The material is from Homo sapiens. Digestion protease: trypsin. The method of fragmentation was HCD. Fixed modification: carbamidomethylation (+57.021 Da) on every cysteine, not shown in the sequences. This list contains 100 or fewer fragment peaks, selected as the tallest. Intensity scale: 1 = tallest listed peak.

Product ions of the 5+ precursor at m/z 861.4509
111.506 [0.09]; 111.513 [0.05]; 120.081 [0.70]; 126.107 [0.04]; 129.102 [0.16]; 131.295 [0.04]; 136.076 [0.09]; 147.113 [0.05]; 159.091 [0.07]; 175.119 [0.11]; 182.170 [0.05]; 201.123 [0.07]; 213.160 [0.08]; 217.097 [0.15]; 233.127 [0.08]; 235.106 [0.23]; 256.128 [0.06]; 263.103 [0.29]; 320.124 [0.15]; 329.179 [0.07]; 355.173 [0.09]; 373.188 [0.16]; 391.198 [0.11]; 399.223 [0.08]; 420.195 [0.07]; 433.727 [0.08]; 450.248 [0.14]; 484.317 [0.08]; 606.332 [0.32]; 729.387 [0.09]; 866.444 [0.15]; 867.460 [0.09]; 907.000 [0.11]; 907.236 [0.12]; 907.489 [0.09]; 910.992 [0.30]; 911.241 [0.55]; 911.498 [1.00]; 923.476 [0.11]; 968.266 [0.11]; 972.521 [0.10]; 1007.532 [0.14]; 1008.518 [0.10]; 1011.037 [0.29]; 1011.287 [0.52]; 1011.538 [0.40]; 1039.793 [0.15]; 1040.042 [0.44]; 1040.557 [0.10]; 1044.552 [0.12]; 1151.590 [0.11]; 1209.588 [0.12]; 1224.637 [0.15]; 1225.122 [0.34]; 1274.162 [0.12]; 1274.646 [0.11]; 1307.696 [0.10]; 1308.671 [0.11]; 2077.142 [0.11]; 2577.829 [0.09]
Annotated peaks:
175.12,y1+
450.25,y4+
606.33,y6+
866.44,y8+
433.73,y8++
923.48,y9+
729.39,y20+++
1224.64,y22++
1274.16,y23++
263.10,b2+
320.12,b3+
235.11,a2+
120.08,Imm-F
136.08,Imm-Y
ID: FDGVQDPRILMAINGKVFDVTKGRKFYGPEGPYGVFAGR via the M+1 peak [very likely, 85%]; something else [long shot, 15%]
PTMs: none
Chemical formula: C198H301N53O53S
Calculated monoisotopic mass: 4301.2208 Da
Matched intensity: 27%
Protein: Membrane-associated progesterone receptor component 1 (PGRMC1, O00264)
Observed mass: 4302.218 Da (M+1 peak)